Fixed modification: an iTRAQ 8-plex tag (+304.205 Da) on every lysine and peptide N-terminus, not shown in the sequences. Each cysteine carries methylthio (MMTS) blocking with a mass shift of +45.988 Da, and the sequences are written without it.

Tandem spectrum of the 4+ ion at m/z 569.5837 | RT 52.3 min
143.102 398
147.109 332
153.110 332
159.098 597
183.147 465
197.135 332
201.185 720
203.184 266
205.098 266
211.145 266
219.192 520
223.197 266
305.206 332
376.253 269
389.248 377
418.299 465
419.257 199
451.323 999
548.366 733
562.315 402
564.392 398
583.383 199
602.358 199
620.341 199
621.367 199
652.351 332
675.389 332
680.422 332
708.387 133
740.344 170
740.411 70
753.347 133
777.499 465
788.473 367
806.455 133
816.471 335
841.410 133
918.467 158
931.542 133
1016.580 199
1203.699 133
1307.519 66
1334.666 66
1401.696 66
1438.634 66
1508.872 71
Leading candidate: QEILVEPEPLFGAPK
Confidence: 0.90
Lower-ranked matches: none close
PTMs: only the fixed ones
Monoisotopic mass: 2274.3085 Da
Error: -1.2 ppm
Matched intensity: 17%
Protein match: UBX domain-containing protein 7 (UBXN7, O94888)
Taxon: Homo sapiens
Residues the ladder does not order: Q1-E2, V5-E6, P7-A13, P14-K15
Peak assignments:
y2 548.366
b2 562.315
y9-18(2+) 621.367
b3 675.389
b4 788.473
y5-17 806.455
b6 1016.580

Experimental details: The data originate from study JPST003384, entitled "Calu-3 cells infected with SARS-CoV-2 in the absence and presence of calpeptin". In terms of species, the sample is from Homo sapiens. Conditions of this sample: strain: Calu-3; material: cells. The sample was digested using trypsin. The experiment used TripleTOF 5600 as its mass spectrometer.